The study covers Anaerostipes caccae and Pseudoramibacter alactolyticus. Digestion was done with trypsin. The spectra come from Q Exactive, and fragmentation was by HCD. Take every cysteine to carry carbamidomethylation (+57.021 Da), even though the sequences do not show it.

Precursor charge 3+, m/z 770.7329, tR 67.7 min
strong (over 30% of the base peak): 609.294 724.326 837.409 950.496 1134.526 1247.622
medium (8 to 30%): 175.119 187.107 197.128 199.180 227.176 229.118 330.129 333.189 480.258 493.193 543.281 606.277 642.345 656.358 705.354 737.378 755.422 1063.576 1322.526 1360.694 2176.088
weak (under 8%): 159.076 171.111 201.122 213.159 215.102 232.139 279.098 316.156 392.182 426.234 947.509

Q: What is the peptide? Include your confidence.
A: DVDYIVKDGEIIIIDEFTGR
Reliability: confident

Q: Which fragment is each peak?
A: 175.12 y1; 232.14 y2; 333.19 y3; 480.26 y4; 609.29 y5; 724.33 y6; 837.41 y7; 950.50 y8; 1063.58 y9; 215.10 b2; 330.13 b3; 493.19 b4; 606.28 b5; 705.35 b6; 1134.53 b10; 1247.62 b11; 1360.69 b12; 316.16 y3-NH3; 187.11 a2; 159.08 int(TG); 199.18 int(II-CO); 201.12 int(ID-CO); 213.16 int(IV); 227.18 int(II); 229.12 int(ID); 279.10 int(DY); 392.18 int(DYI)

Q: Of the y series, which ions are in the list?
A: y1, y2, y3, y4, y5, y6, y7, y8 and y9.

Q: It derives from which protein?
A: Protein translocase subunit SecA (secA, E6MGH3, Pseudoramibacter alactolyticus), residues 301 to 320.

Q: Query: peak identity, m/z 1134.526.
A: The signal at m/z 1134.526 is annotated b10: the first 10 residues (DVDYIVKDGE), charge 1+.